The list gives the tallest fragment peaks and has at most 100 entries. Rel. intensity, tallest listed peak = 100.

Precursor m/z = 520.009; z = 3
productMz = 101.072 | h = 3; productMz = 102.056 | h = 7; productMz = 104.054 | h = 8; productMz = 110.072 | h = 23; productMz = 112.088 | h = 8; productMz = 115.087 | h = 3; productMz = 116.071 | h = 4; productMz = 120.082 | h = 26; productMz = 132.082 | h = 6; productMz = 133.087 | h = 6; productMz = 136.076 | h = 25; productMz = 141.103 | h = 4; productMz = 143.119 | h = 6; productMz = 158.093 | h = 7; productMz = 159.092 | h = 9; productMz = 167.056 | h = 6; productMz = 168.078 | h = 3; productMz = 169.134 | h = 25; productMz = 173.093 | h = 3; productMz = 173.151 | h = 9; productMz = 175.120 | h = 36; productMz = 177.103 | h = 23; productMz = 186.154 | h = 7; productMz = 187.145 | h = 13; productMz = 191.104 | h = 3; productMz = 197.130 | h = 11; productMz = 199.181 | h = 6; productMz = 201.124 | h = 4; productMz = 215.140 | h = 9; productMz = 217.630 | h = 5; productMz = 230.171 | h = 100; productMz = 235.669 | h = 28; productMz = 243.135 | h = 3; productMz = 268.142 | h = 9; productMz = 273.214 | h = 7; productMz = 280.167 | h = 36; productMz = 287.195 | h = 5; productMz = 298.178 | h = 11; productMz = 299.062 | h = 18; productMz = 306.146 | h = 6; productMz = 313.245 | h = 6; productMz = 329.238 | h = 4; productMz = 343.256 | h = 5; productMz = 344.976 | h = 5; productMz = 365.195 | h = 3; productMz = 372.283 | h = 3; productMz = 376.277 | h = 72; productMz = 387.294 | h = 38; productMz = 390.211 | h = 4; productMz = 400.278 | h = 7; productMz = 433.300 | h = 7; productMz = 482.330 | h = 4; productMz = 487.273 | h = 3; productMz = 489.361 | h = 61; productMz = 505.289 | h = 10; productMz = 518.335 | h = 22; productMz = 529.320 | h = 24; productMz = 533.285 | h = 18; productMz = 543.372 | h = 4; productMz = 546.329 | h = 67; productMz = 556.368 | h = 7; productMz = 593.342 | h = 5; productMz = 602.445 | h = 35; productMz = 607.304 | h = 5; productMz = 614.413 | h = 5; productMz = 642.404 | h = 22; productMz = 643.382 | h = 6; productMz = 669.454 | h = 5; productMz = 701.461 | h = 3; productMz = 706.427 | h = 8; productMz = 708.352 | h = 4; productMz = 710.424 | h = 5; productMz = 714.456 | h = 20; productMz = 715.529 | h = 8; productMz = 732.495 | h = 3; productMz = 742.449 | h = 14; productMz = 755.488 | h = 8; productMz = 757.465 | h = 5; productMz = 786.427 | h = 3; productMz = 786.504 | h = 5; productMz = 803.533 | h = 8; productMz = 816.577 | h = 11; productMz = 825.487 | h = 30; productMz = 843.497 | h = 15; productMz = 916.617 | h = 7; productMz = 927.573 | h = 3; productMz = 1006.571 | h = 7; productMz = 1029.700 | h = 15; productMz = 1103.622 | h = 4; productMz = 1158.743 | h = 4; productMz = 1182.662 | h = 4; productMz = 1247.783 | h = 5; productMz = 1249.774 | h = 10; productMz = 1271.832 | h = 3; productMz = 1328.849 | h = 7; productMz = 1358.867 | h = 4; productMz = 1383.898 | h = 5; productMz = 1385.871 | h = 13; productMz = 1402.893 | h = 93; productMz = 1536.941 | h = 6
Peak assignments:
| m/z | ion |
|---|---|
| 102.056 | E immonium |
| 112.088 | R-NH3 immonium |
| 158.093 | y1-NH3 |
| 175.120 | y1 |
| 230.171 | whole tag |
| 287.195 | b1 |
| 372.283 | a2 |
| 400.278 | b2 |
| 529.320 | b3 |
| 614.413 | a4 |
| 642.404 | b4 |
| 732.495 | y4 |
| 755.488 | b5 |
| 786.504 | y5-NH3 |
| 803.533 | y5 |
| 916.617 | y6 |
| 927.573 | b7 |
| 1029.700 | y7 |
| 1158.743 | y8 |
| 1271.832 | y9 |
| 1383.898 | b9 |
Peptide candidates: {"(+229.16)-GLEILATVK(+229.16)R": 0.90}
Mods: a TMT 6/10/11-plex tag on the N-terminus and a TMT 6/10/11-plex tag on K9 | Elemental formula: C65[13C]8H130N16[15N]2O18 | Monoisotopic mass: 1557.0020 Da | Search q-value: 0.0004 | Species: Cupriavidus necator | Precursor neutral mass: 1557.005 Da | Stretches of unproven order: V8-K9

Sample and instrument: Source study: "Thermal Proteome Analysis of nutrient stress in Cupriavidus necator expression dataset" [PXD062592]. The sample analysed here came from Cupriavidus necator H16. The protein sample was treated with trypsin for digestion. Spectra were acquired on Q Exactive. Multiply charged fragments may be listed at their singly charged m/z, since the data were charge-deconvoluted.